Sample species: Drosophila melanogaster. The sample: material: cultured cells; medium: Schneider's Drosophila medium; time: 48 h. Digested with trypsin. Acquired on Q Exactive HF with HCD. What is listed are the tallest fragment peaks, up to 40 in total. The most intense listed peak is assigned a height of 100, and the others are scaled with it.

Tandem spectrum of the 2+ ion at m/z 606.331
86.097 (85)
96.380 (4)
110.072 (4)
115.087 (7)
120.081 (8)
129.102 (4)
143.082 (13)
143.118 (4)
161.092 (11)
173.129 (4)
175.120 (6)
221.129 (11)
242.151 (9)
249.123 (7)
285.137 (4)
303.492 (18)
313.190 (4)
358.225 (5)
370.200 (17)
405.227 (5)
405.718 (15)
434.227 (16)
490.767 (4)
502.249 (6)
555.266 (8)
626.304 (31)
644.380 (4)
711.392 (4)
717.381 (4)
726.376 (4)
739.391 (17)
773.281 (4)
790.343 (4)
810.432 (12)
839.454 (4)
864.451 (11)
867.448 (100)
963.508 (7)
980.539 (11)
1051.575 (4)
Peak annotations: Imm-L/I = 86.10, Imm-H = 110.07, Imm-F = 120.08, y2-H2O+ = 143.08, y2+ = 161.09, int. IAG = 242.15, b2+ = 285.14, int. QAI = 313.19, b7++ = 370.20, b8++ = 405.72, b9++ = 434.23, b10++ = 490.77, b5+ = 555.27, b6+ = 626.30, a7+ = 711.39, b7+ = 739.39, b8+ = 810.43, y10-NH3+ = 839.45, b9+ = 867.45, b10-NH3+ = 963.51, b10+ = 980.54, b11+ = 1051.58
Candidate: HFAAQAIAGIAAA, probability 99%
Mods: none; Chemical formula: C55H86N16O15; Calculated mass: 1210.6459 Da; Share of listed intensity explained: 78%; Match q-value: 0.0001; Protein match: Serine/threonine-protein phosphatase PP2A 65 kDa regulatory subunit (Pp2A-29B, P36179); Protein positions: 579-591; Organism: Drosophila melanogaster; Observed mass: 1210.647 Da